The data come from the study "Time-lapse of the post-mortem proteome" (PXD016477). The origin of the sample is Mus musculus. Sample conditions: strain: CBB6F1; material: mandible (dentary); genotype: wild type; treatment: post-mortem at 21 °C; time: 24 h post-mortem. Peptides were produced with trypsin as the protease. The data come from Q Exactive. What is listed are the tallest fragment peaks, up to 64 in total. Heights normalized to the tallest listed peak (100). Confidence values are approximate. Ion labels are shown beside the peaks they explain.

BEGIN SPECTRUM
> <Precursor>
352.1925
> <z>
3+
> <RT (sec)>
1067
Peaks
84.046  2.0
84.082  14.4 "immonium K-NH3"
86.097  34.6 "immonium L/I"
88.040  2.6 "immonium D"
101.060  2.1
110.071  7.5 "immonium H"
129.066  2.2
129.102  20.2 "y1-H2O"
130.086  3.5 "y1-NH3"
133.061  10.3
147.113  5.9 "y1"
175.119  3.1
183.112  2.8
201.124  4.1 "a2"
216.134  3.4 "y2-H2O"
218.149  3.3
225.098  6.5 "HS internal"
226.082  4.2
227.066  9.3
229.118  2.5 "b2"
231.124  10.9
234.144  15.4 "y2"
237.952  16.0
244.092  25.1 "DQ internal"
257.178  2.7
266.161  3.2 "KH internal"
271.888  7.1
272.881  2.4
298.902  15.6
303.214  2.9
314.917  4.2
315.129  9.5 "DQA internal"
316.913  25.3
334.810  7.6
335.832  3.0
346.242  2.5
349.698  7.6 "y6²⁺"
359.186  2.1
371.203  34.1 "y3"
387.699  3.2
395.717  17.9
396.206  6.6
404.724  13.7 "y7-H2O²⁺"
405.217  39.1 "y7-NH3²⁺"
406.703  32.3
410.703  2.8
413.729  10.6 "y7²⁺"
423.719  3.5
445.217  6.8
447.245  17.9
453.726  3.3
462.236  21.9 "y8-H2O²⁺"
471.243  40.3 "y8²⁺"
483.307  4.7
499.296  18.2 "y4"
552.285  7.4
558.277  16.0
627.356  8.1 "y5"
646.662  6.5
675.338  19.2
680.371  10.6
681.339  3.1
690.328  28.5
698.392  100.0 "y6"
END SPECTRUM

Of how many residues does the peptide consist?
9 amino acid residues.

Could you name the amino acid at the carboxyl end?
The residue is lysine (K).

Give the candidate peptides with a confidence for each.
IDQAQKHSK
Chance of being right: 99%

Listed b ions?
b2.